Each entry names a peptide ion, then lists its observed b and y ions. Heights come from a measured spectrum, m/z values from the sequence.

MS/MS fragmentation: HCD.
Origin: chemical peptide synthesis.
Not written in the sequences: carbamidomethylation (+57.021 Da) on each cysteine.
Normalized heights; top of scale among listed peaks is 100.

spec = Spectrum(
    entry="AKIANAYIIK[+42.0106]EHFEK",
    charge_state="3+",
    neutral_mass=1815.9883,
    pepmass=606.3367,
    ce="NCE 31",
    mass=np.array([147.113, 200.139, 276.155, 313.223, 423.224, 430.219, 486.761, 498.303, 543.303, 560.283, 569.341, 624.835, 660.353, 689.325, 697.893, 717.375, 732.404, 752.893, 809.435, 845.488, 859.431, 958.572, 972.515, 1085.599, 1248.662, 1319.699, 1433.742]),
    RelativeIntensity=np.array([16, 39, 9, 17, 16, 12, 17, 4, 12, 33, 23, 11, 12, 29, 3, 14, 29, 37, 37, 23, 82, 9, 100, 54, 26, 5, 4]),
    ann=["y1", "b2", "y2", "b3", "y3", "y6++", "y7++", "b5", "y8++", "y4", "b6", "y9++", "y10++", "y5", "b12++", "y11++", "b7", "y12++", "y13++", "b8", "y6", "b9", "y7", "y8", "y9", "y10", "y11"]
)

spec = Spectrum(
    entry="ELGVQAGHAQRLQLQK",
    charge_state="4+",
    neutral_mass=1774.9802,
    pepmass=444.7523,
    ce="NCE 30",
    mass=np.array([147.113, 243.134, 275.171, 374.556, 388.255, 393.563, 417.242, 457.283, 459.928, 492.801, 492.951, 511.958, 516.314, 561.331, 574.302, 589.841, 625.360, 629.398, 630.844, 689.389, 694.873, 767.434, 913.558, 984.595]),
    RelativeIntensity=np.array([26, 7, 7, 14, 7, 10, 33, 7, 14, 26, 7, 24, 2, 17, 5, 57, 100, 2, 7, 69, 7, 7, 2, 7]),
    ann=["y1", "b2", "y2", "y9+++", "y3", "y10+++", "y11+++", "y7++", "y12+++", "y8++", "y13+++", "y14+++", "y4", "y9++", "b11++", "y10++", "y11++", "y5", "b12++", "y12++", "b13++", "y14++", "y7", "y8"]
)

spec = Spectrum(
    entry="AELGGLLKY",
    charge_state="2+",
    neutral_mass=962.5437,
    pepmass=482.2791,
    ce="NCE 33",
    mass=np.array([182.081, 201.087, 310.176, 314.171, 382.239, 423.260, 428.214, 536.344, 541.298, 593.366, 650.387, 763.471, 892.514]),
    RelativeIntensity=np.array([13, 100, 57, 4, 4, 18, 3, 4, 5, 13, 59, 49, 5]),
    ann=["y1", "b2", "y2", "b3", "y7++", "y3", "b5", "y4", "b6", "y5", "y6", "y7", "y8"]
)

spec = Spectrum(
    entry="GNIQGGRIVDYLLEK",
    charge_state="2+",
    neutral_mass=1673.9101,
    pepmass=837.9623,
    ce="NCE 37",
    mass=np.array([147.113, 172.072, 276.155, 285.156, 389.239, 413.214, 502.324, 505.773, 587.304, 665.387, 683.358, 796.442, 895.511, 1010.538, 1173.601, 1262.710, 1286.685, 1390.769, 1399.769, 1528.812]),
    RelativeIntensity=np.array([29, 17, 25, 7, 20, 3, 7, 8, 3, 10, 7, 4, 5, 100, 36, 6, 30, 2, 10, 5]),
    ann=["y1", "b2", "y2", "b3", "y3", "b4", "y4", "b10++", "b11++", "y5", "b7", "b8", "b9", "b10", "b11", "y11", "b12", "y12", "b13", "b14"]
)

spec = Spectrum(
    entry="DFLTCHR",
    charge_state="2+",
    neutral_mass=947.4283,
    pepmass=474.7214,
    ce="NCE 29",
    mass=np.array([175.119, 263.103, 287.132, 312.178, 343.674, 376.187, 417.208, 472.209, 477.234, 573.256, 686.340]),
    RelativeIntensity=np.array([15, 43, 7, 8, 23, 4, 7, 28, 2, 100, 72]),
    ann=["y1", "b2", "y4++", "y2", "y5++", "b3", "y6++", "y3", "b4", "y4", "y5"]
)